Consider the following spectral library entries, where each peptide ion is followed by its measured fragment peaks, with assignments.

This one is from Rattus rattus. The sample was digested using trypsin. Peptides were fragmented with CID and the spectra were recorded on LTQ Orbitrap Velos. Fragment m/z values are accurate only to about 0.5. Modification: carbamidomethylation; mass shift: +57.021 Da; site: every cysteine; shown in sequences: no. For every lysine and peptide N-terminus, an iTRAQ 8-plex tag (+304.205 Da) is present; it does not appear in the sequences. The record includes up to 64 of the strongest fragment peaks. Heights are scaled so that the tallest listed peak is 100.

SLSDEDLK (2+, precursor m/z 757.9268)
281.13 14
374.32 10
392.34 14 b1
451.36 25 y1
487.41 6 b2-18
503.08 6
505.32 11 b2
563.46 5
564.44 74 y2 or a3
565.41 13
574.40 6 b3-18
592.45 8 b3
676.84 5
679.46 14 y3
689.51 5 b4-18
693.18 5
696.59 6
705.18 7
706.35 8
707.47 46 b4
708.55 8 b4 13C
725.79 6
726.43 8
730.53 6
731.58 9
790.54 8 y4-18
808.56 31 y4
809.53 7 y4 13C
836.53 14 b5
907.98 5
923.62 10 y5
933.52 8 b6-18
934.63 5 b6-18 13C
950.46 7
951.57 87 b6
952.56 23 b6 13C
1010.61 20 y6
1011.58 7 y6 13C
1046.62 6 b7-18
1064.62 20 b7
1065.59 10 b7 13C
1081.59 7
1082.60 9
1123.69 13 y7
1124.68 8 y7 13C
1192.71 14
1193.76 9
1208.65 10
1209.65 17
1210.70 100
1211.69 49
1292.66 8
1293.62 5
1294.63 12
1295.69 11
1296.67 23
1297.68 11
1352.86 7
1354.83 5
1366.67 5
1368.76 8
1369.76 7
1370.71 8
1372.67 5
Estimated probability: 99%

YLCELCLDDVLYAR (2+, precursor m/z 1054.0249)
440.29 18 a1
468.32 55 b1
469.34 9 b1 13C
522.44 12 y4
553.41 10 a2
581.40 31 b2
621.45 79 y5
622.45 26 y5 13C
650.52 13
736.51 66 y6
737.54 26 y6 13C
741.45 10 b3
818.75 12
842.60 9
851.54 22 y7
870.53 49 b4
871.57 15 b4 13C
955.64 10 a5
964.68 26 y8
965.63 10
983.65 32 b5
984.69 12 b5 13C
992.61 16
999.90 8
1009.40 12
1010.63 47
1019.18 14
1105.38 10
1107.62 9 y9-17
1124.61 42 y9
1125.62 25
1126.61 9
1143.64 20 b6
1237.65 48 y10
1238.67 29
1239.62 10
1256.58 8 b7
1257.68 8 b7 13C
1366.72 25 y11
1367.68 17 y11 13C
1371.66 40 b8
1372.68 25 b8 13C
1373.80 11
1486.70 41 b9
1487.67 34 b9 13C
1488.69 12
1509.74 12 y12-17
1510.72 9 y12-17 13C
1526.69 52 y12
1527.74 48 y12 13C
1528.72 17
1585.73 12 b10
1639.76 86 y13
1640.75 71 y13 13C
1641.68 30
1698.79 9 b11
1699.82 13
1802.88 100
1803.90 98
1804.91 53
1888.86 15
1889.95 14
1962.84 9
1964.51 8
Estimated probability: 99%

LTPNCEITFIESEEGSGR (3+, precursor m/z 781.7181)
319.19 14 y3
376.22 34 y4
418.45 58 b1
487.24 17 y5-18
501.26 15
505.20 52 y5
506.23 11 y5 13C
519.29 50 b2
566.95 16 b7^2+
608.51 100
616.31 16 y6-18 or b3
617.48 37 b8^2+
634.33 36 y6
635.40 12 y6 13C
681.82 96 b9-18^2+
682.49 79
685.27 11
690.72 17
691.50 10
697.29 13
703.32 31 y7-18
721.36 86 y7
722.38 24 y7 13C
747.64 66 b10^2+
748.46 10
753.50 12
798.31 19
812.22 64 b11^2+
814.39 14
832.37 61 y8-18
833.47 29 y8-18 13C
846.79 13
850.38 90 y8
851.40 41 y8 13C
855.71 36 b12^2+
910.91 14 b13-18^2+
911.56 22
920.26 14 b13^2+
945.48 36
946.43 13
963.45 62 y9 or y17^2+
964.42 25
984.75 60 b14^2+
1013.37 54 b15^2+
1019.58 37 b6
1020.68 17 b6 13C
1047.77 19 b16-18^2+
1056.87 62 b16^2+
1076.13 10 b17-18^2+
1092.56 11 y10-18
1110.56 19 y10
1111.65 10 y10 13C
1132.57 45 b7
1133.70 26 b7 13C
1211.61 16 y11
1215.62 26 b8-18
1216.59 25 b8-18 13C
1233.61 23 b8
1234.61 20 b8 13C
1380.61 29 b9
1381.60 27 b9 13C
1493.73 21 b10
1494.74 19 b10 13C
1622.70 12
Estimated probability: 99%

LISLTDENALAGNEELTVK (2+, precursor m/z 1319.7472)
390.36 20 a1
418.38 37 b1
451.29 66 y1
452.39 32
531.44 31 b2
532.34 15
551.57 15
600.39 27 b3-18
651.53 27 y3
764.72 16 y4
832.66 25 b5
874.95 15
894.43 25
947.61 100 b6
948.74 34 b6 13C
949.72 22
1076.67 44 b7
1077.70 28 b7 13C
1084.35 16
1190.40 40
1191.78 41
1193.73 84 y8
1194.84 52 y8 13C
1195.67 28
1261.80 65 b9
1262.68 76
1263.71 23
1264.97 35
1265.78 62
1282.38 29
1374.91 38 b10
1375.79 36 b10 13C
1376.87 56
1377.94 16
1378.83 35
1434.77 18
1445.89 59 b11
1446.86 59 b11 13C
1447.87 25
1448.94 16
1505.32 18
1526.51 21
1535.07 34
1554.61 16
1562.91 28 y12
1563.80 36
1564.86 25
1610.21 17
1616.89 23 b13
1674.93 22 y13-17
1675.99 16 y13-17 13C
1691.77 16
1692.93 69
1693.96 34
1694.97 18
1699.13 16
1746.99 61
1801.60 15
1809.01 29
1858.82 16
1875.95 25
1876.71 27
1908.82 29
1988.60 26
Estimated probability: 90%

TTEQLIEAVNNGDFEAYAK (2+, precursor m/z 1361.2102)
451.27 28 y1
522.36 19 y2
618.37 10 b3-18
636.42 22 b3
685.47 19 y3
746.46 11 b4-18
756.51 21 y4
764.48 66 b4
765.49 21 b4 13C
849.56 27 a5
859.51 11 b5-18
877.58 87 b5
878.55 24 b5 13C
962.57 12 a6
990.63 98 b6
991.65 33 b6 13C
1032.63 44 y6
1033.65 17 y6 13C
1119.63 100 b7
1120.67 38 b7 13C
1147.64 10 y7
1172.62 10 b8-18
1190.63 93 b8
1191.66 37 b8 13C
1192.64 12
1204.60 31 y8
1205.61 10 y8 13C
1271.69 9 b9-18
1289.69 81 b9
1290.70 44 b9 13C
1291.69 9
1318.61 36 y9
1319.69 15 y9 13C
1403.79 21 b10
1404.71 15 b10 13C
1415.61 16 y10-17
1432.64 70 y10
1433.68 52 y10 13C
1434.60 16
1517.73 15 b11
1518.76 15 b11 13C
1531.71 40 y11
1532.68 33 y11 13C
1602.71 53 y12
1603.74 44 y12 13C
1672.67 11
1689.74 57 b13
1690.72 35 b13 13C
1691.71 14
1713.80 14 y13-18
1714.72 20 y13-17
1715.79 16 y13-17 13C
1731.79 49 y13
1732.80 47 y13 13C
1733.72 16
1837.96 10
1844.86 26 y14
1845.93 21 y14 13C
1847.10 8
1957.79 9
1958.93 9
1965.82 13 b15
1966.74 16 b15 13C
1967.73 11
Estimated probability: 99%

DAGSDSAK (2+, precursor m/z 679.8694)
201.12 12
317.17 8
329.26 10
333.32 12
345.21 9
347.33 13
373.22 18
374.19 9
375.31 12
377.28 11
389.33 11
419.28 14
420.25 83 b1
421.27 13 b1 13C
451.35 28 y1
476.33 8
491.30 19 b2
492.30 19
506.07 8
548.24 16 b3
549.31 11
565.28 14
585.58 10
591.29 9
593.31 27
594.36 11
605.38 18
606.55 11
607.43 18
608.31 32
609.39 64 y3
610.47 14 y3 13C
612.66 15
617.33 13 b4-18
621.61 19
634.59 18
635.40 22 b4
636.37 9 b4 13C
643.23 29
644.12 34
646.54 12
648.44 18
649.42 11
650.51 10
652.45 9
749.37 9
750.40 74 b5
751.36 21 b5 13C
837.48 9 b6
868.51 23 y6
908.53 12 b7
925.48 8
939.53 69 y7
940.58 19 y7 13C
1036.57 14
1037.54 8
1054.54 100
1055.53 38
1138.51 11
1139.56 9
1140.54 28
1141.52 9
1212.60 11
1214.59 12
Estimated probability: 99%